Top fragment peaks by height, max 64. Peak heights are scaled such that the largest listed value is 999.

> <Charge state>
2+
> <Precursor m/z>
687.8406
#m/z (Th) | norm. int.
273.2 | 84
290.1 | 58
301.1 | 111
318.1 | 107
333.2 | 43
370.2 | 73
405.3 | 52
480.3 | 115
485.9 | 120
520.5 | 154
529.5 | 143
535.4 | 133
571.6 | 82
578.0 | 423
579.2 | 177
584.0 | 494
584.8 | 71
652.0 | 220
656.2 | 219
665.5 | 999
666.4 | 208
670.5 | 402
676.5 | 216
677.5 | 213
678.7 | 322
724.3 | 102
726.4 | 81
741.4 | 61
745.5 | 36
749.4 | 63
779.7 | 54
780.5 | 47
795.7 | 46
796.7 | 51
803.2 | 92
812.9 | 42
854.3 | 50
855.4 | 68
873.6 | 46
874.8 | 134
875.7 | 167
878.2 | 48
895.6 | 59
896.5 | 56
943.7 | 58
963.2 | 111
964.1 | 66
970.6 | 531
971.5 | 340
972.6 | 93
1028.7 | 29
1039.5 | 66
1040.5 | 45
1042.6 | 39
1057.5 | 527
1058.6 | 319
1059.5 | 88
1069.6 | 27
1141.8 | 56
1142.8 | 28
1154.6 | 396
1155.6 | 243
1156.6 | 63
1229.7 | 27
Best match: (cam)-YPSPFFVFGEK (speculative, 30%)
Measured neutral mass: 1373.667 Da
Peak annotations: 970.6 y8; 1057.5 y9; 578.0 y10++; 1154.6 y10; 971.5 y8 M+1; 678.7 prec-H2O++; 1058.6 y9 M+1; 1155.6 y10 M+1; 520.5 y9-H2O++; 529.5 y9++; 485.9 y8++; 480.3 y4; 301.1 b2-NH3; 318.1 b2; 726.4 y6; 855.4 y7-H2O; 1039.5 y9-H2O; 895.6 b7; 405.3 b3; 873.6 y7; 333.2 y3; 1042.6 b8

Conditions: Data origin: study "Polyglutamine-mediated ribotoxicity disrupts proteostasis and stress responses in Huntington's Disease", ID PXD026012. Species listed for the study: Homo sapiens and Mus musculus. Enzyme used for proteolysis: trypsin. MS2 resolution: low (0.5 m/z tolerance).